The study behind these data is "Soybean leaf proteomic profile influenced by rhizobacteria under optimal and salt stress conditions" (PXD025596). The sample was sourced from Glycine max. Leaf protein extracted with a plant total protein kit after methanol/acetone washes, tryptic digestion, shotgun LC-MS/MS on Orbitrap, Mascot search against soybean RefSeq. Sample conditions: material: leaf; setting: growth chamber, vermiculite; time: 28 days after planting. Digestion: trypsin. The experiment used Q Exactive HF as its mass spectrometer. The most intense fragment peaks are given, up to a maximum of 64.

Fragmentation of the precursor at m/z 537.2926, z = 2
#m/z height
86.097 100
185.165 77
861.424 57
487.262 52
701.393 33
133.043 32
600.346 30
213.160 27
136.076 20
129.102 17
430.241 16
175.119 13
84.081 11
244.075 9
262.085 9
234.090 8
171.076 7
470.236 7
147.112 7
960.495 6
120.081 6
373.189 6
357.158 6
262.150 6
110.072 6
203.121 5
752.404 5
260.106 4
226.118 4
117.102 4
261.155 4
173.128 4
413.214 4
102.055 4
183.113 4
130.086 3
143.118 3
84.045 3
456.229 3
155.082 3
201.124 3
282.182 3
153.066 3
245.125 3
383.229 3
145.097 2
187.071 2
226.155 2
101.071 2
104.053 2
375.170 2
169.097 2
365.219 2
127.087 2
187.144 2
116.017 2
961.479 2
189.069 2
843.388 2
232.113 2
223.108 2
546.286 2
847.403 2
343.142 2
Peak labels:
175.119,y1
262.150,y2
430.241,y4
487.262,y5
600.346,y6
701.393,y7
861.424,y8
960.495,y9
213.160,b2
373.189,b3
245.125,y2-NH3
413.214,y4-NH3
470.236,y5-NH3
456.229,b4-H2O
185.165,a2
127.087,internal GP-CO
155.082,internal GP
169.097,internal PA
226.118,internal GPA
232.113,internal VC[+57.0215]-CO
234.090,internal C[+57.0215]T-CO
244.075,internal C[+57.0215]T-H2O
260.106,internal VC[+57.0215]
262.085,internal C[+57.0215]T
357.158,internal C[+57.0215]TL-H2O
375.170,internal C[+57.0215]TL
86.097,imm L/I
133.043,imm C(cam)
Top hit: IVC[+57.0215]TLGPASR
Est. probability: 99%
Chemical formula: C45H80N14O14S | Calculated monoisotopic mass: 1072.5699 Da | Intensity explained: 77% | Bonds covered: 8 of 9 | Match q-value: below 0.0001 | Neutral mass: 1072.571 Da | Stretches of unproven order: P7-A8